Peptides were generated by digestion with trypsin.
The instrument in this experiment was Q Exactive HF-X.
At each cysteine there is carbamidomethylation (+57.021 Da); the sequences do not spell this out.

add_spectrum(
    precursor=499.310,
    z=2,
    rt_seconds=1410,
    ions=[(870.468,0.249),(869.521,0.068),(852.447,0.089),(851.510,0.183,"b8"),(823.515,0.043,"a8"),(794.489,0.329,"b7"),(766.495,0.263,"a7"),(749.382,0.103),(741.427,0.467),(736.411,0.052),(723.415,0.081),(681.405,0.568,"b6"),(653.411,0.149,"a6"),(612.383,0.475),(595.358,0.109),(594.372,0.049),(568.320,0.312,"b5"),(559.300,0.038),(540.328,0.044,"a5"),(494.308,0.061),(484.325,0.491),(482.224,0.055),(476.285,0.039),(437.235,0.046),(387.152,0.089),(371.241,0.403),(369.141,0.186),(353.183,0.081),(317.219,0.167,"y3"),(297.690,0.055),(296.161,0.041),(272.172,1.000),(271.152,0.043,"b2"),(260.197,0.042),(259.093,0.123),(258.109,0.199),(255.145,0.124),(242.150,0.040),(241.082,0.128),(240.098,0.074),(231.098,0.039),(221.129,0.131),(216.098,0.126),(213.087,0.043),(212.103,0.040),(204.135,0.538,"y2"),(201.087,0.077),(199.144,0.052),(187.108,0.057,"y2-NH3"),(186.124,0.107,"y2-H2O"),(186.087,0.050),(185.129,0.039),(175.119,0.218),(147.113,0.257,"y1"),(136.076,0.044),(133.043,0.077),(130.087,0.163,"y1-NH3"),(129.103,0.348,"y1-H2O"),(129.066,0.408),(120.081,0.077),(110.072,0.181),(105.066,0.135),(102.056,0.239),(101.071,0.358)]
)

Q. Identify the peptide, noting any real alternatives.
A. {"RNPSLLLGK": "99%"}